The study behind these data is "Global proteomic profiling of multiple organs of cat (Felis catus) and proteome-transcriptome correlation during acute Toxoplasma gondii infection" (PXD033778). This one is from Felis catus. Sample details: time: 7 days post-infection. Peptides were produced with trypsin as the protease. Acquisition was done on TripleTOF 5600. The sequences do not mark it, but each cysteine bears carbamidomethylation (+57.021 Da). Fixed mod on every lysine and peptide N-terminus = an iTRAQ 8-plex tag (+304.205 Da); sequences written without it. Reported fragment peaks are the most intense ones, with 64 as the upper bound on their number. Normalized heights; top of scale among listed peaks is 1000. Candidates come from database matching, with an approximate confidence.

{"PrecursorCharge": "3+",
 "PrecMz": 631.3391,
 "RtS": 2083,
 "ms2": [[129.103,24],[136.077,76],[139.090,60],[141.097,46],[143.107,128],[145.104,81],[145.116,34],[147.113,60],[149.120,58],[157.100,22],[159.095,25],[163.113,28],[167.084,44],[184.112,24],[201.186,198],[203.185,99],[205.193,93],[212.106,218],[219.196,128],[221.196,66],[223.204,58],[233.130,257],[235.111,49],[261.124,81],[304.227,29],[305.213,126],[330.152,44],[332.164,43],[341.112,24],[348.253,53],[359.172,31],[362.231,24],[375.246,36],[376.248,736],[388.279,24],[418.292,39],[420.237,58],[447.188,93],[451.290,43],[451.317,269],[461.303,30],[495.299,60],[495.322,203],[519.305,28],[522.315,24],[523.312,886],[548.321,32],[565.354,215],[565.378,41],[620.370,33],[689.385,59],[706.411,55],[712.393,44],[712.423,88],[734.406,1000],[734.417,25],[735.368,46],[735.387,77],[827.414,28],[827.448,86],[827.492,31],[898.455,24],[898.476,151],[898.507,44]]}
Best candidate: AFPNPYADFNK - 99%
Chemical formula: C75[13C]14H130N20[15N]2O23 | Theoretical neutral mass: 1891.0090 Da | Error: -7.1 ppm | Intensity explained: 44% | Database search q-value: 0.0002 | Protein match: Glutathione S-transferase LANCL1 (LANCL1, A0ABI7Z5W9) | Position in protein: 14-24 | Residues the ladder does not order: P5-Y6
Explained peaks:
m/z 136.077: Y immonium
m/z 305.213: tag ion
m/z 348.253: a1
m/z 359.172: internal FPN
m/z 376.248: b1
m/z 447.188: internal PYAD
m/z 451.317: y1
m/z 495.322: a2
m/z 523.312: b2
m/z 565.354: y2
m/z 620.370: b3
m/z 706.411: a4
m/z 712.423: y3
m/z 734.417: b4
m/z 827.448: y4
m/z 898.507: y5